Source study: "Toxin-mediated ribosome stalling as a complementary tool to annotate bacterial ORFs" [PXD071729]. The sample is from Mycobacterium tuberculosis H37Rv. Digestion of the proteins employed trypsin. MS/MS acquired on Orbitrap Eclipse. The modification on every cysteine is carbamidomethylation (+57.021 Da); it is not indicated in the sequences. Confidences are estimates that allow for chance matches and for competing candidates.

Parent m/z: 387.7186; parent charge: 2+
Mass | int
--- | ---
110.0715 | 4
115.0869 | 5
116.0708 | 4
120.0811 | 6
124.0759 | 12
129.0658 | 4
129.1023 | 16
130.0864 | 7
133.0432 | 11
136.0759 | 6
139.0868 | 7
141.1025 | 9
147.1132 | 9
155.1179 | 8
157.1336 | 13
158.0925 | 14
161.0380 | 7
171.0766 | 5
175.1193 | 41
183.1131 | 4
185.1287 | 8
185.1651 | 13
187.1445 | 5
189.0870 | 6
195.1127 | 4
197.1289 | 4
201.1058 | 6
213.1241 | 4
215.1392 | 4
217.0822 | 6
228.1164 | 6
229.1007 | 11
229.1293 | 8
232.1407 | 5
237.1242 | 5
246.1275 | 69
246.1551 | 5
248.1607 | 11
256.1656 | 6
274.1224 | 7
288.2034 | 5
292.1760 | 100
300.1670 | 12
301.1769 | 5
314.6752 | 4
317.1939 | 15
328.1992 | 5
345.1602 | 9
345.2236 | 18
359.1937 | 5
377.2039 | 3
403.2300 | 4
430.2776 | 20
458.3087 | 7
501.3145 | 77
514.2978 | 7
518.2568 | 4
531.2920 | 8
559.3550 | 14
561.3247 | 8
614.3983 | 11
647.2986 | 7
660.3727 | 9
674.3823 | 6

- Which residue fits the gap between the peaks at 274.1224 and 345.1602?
  Gap 71.0378: alanine (A), residue mass 71.0371.

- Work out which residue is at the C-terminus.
  Arginine, symbol R.

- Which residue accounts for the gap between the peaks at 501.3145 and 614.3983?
  gap=113.0838; residue=leucine or isoleucine (L/I); residue mass=113.0841

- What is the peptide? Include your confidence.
  CLAIAAR [high, 99%]

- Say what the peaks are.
  175.1193: y1
246.1551: y2
317.1939: y3
430.2776: y4
501.3145: y5
614.3983: y6
274.1224: b2
345.1602: b3
158.0925: y1-NH3
229.1293: y2-NH3
300.1670: y3-NH3
133.0432: a1
246.1275: a2
256.1656: int. AIA

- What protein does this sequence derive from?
  Glutamate--cysteine ligase EgtA (egtA, P9WPK7), residues 378 to 384.

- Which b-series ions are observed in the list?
  b2 and b3.

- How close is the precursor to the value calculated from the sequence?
  Calculated m/z: 387.7182; error: +1.1 ppm.